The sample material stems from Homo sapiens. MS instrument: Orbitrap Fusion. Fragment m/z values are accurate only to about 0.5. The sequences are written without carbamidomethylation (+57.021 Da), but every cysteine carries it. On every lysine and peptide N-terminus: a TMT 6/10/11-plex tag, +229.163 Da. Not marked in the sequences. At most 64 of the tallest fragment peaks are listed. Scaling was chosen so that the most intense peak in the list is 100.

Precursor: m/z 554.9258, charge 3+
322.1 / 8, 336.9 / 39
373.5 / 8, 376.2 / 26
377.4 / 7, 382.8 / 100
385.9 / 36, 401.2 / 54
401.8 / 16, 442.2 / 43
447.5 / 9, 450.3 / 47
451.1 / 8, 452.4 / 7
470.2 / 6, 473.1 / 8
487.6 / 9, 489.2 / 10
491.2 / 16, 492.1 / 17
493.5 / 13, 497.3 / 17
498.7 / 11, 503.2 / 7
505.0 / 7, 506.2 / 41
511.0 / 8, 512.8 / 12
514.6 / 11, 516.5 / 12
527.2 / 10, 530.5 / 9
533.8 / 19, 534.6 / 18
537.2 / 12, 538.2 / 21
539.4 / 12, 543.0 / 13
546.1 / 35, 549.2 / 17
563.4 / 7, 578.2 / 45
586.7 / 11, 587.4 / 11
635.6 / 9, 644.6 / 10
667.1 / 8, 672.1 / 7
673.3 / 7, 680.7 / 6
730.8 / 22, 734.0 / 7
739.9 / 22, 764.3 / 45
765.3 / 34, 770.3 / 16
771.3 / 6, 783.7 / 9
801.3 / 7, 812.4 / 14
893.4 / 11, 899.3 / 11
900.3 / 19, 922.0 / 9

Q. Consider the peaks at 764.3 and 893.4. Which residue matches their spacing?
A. Delta = 129.1; match: glutamate (E) (residue mass 129.0).

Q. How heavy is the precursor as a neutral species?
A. The expression (m/z − 1.00728) × 3 evaluates to 1661.756 Da.

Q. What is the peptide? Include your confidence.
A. LS[Phospho]LM[Oxidation]EPESEFR (99%)

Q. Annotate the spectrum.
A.
- 322.1: y2+
- 538.2: y4+
- 667.1: y5+
- 764.3: y6+
- 382.8: y6++
- 893.4: y7+
- 447.5: y7++
- 770.3: b4+
- 899.3: b5+
- 450.3: b5++
- 498.7: b6++
- 563.4: b7++
- 801.3: b5-H3PO4+
- 401.2: b5-H3PO4++
- 514.6: b7-H3PO4++
- 549.2: prec-H2O+++
- 771.3: b4+ isotope